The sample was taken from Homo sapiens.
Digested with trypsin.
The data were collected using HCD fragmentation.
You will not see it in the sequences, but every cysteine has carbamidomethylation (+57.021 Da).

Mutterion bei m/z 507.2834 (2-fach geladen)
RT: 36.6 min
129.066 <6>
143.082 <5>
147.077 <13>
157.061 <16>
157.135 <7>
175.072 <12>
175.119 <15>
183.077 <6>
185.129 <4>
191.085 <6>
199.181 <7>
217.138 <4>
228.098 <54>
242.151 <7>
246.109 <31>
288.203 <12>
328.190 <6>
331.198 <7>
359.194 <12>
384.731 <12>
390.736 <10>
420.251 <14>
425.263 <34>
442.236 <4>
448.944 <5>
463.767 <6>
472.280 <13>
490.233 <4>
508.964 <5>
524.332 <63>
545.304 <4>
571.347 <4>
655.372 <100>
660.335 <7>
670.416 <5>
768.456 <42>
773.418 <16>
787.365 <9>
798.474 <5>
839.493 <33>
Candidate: SSALMVHLR (prob. 99%)
Modifications: none
Chemical formula: C43H76N14O12S
Calculated mass: 1012.5488 Da
Precursor mass error: +3.4 ppm
Cleavages seen: 8 of 8
Protein: Zinc finger and SCAN domain-containing protein 22 (ZSCAN22, P10073)
Protein's organism: Homo sapiens
Measured neutral mass: 1012.552 Da
Assignments:
147.077	a2
157.061	b2-H2O
157.135	internal AL-CO
175.072	b2
175.119	y1
185.129	internal AL
228.098	b3-H2O
246.109	b3
288.203	y2
328.190	y5^2
331.198	a4
359.194	b4
384.731	y6^2
420.251	y7^2
425.263	y3
463.767	y8^2
490.233	b5
524.332	y4
655.372	y5
768.456	y6
839.493	y7